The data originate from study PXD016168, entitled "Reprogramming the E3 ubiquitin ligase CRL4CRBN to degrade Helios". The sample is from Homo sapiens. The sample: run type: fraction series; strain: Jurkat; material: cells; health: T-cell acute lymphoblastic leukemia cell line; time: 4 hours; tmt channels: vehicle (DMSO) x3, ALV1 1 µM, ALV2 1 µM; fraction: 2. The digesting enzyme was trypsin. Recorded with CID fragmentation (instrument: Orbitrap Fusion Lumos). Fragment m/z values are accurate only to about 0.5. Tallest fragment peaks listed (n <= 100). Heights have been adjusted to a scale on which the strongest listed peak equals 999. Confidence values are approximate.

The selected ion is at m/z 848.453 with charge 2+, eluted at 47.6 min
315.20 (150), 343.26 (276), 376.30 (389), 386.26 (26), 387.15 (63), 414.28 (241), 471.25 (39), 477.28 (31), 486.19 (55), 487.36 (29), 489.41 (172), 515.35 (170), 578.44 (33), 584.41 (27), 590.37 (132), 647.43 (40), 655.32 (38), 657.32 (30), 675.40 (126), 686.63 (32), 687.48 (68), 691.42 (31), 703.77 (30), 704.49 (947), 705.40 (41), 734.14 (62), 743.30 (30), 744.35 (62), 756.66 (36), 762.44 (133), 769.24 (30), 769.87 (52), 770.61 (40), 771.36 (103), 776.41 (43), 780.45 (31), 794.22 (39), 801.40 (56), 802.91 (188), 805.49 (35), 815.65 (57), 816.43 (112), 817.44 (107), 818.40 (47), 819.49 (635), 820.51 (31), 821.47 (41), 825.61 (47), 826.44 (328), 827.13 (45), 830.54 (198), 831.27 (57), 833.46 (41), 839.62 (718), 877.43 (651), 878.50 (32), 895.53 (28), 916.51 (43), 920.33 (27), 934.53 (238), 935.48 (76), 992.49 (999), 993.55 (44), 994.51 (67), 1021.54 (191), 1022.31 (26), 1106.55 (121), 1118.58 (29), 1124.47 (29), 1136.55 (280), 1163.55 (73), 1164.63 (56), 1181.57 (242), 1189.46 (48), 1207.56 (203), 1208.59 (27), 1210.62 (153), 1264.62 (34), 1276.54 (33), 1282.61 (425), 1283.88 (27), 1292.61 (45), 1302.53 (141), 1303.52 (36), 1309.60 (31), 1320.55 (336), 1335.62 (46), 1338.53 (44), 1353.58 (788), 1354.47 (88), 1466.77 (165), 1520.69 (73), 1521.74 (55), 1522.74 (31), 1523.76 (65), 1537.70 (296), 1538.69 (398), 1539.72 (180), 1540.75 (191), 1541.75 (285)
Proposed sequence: (tmt)-IATC(cam)SDDNTLK(tmt)
Estimated probability: 99%
Modifications: a TMT 6/10/11-plex tag on the N-terminus, carbamidomethylation on C4 and a TMT 6/10/11-plex tag on K11; Elemental formula: C65[13C]8H124N16[15N]2O25S; Cleavages seen: 10 of 10; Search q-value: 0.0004; Taxon: Homo sapiens; Order not fixed by the main ion series: none
Labelled peaks:
a1	315.20
b1	343.26
y1	376.30
a2	386.26
b2	414.28
y2	489.41
b3	515.35
y3	590.37
a4	647.43
b4-H2O	657.32
b4	675.40
y4-NH3	687.48
y4	704.49
y4 13C	705.40
b5-H2O	744.35
b5	762.44
y5-H2O	801.40
y5	819.49
y5 13C	820.51
prec-H2O++	839.62
b6	877.43
b6 13C	878.50
y6-H2O	916.51
y6	934.53
y6 13C	935.48
b7	992.49
b7 13C	993.55
y7	1021.54
b8	1106.55
y8-H2O	1163.55
y8	1181.57
b9-H2O	1189.46
b9	1207.56
b9 13C	1208.59
y9-H2O	1264.62
y9	1282.61
a10	1292.61
b10-H2O	1302.53
b10	1320.55
y10-H2O	1335.62
y10	1353.58
y10 13C	1354.47